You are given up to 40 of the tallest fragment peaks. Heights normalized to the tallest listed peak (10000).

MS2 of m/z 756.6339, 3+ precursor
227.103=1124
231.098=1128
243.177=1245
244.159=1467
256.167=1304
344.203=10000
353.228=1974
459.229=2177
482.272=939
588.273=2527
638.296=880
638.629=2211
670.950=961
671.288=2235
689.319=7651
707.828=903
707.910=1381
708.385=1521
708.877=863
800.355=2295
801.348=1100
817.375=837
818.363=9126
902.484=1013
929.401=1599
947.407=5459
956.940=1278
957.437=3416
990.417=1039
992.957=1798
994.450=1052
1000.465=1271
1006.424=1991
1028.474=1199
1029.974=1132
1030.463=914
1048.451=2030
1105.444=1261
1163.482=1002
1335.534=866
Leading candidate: QK[Label:2H(4)]FNDS[Phospho]EGDDTEETEDYR[Label:13C(6)]
Probability: 0.99
Other candidates: -
Molecular formula: C82[13C]6H125[2H]4N24O44P | Share of listed intensity explained: 58% | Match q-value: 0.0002 | From protein: Bcl-2-associated transcription factor 1 (BCLAF1, Q9NYF8) | Residues: 392-409 | Precursor neutral mass: 2266.880 Da
Fragment annotation: {"y2": 344.203, "y6": 818.363, "y5": 689.319, "y7": 947.407, "y4": 588.273, "y6-H2O": 800.355, "y3": 459.229, "y8": 1048.451, "y7-H2O": 929.401, "b2-NH3": 244.159, "b2-H2O": 243.177, "int. TE": 231.098, "y9": 1163.482, "y11": 1335.534}

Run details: The biological material was derived from Homo sapiens. Sample details: strain: Jurkat (CD22BBz CAR clone) co-incubated with NALM6; material: cells; time: 15 min co-incubation; extract: phosphopeptides (TiO2 and Fe-NTA enrichment); fraction: high pH fraction 5. The enzyme used for digestion was trypsin. The fragmentation method was HCD, and the measurements were made on Q Exactive HF-X.